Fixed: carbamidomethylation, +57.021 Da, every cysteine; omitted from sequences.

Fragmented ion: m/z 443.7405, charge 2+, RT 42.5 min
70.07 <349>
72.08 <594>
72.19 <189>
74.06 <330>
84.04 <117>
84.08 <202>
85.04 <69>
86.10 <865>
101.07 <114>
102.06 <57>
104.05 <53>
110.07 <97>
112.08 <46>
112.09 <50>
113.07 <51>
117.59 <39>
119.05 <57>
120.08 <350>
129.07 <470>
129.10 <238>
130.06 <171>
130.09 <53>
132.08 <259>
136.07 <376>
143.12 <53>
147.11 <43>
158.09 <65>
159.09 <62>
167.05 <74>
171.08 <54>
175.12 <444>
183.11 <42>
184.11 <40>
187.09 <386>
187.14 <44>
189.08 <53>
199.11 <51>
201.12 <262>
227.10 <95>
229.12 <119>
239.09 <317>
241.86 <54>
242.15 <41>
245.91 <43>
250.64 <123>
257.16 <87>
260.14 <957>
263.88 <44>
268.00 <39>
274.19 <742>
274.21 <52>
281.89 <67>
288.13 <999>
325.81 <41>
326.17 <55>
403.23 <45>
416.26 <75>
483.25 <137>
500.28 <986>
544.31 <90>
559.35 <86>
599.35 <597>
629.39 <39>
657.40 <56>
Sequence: TWVPEVR
P(correct): 99%
Modified residues: none | Molecular formula: C41H63N11O11 | Calculated monoisotopic mass: 885.4709 Da | Precursor error: -5.0 ppm | Explained intensity: 57% | Source protein: Methyltransferase type 11 domain-containing protein (NITMOv2_3521, A0A0K2GG41) | Location: 190-196 | Protein's organism: Nitrospira moscoviensis | Measured neutral mass: 885.466 Da
Assigned peaks: 70.07 = Imm-P, 72.08 = Imm-V, 74.06 = a1, 84.04 = Imm-E-H2O, 102.06 = Imm-E, 112.09 = Imm-R-NH3, 158.09 = y1-NH3, 159.09 = Imm-W, 175.12 = y1, 199.11 = int. PE-CO, 201.12 = int. EV-CO, 227.10 = int. PE, 229.12 = int. EV, 250.64 = y4 2+, 257.16 = y2-NH3, 260.14 = a2, 274.19 = y2, 288.13 = b2, 326.17 = int. VPE, 403.23 = y3, 483.25 = y4-NH3, 500.28 = y4, 599.35 = y5

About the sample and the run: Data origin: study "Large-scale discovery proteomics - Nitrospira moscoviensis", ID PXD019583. The biological material was derived from Nitrospira moscoviensis. Recorded for this sample: run type: fraction series; strain: M-1; genome: NZ_CP011801.1; material: cells; medium: NOB mineral salts medium with nitrite; setting: membrane bioreactor, steady state; extract: soluble protein fraction, high pH reversed-phase fractionated; fraction: high pH fraction 4. Proteins were digested with trypsin. Data were collected on Q Exactive.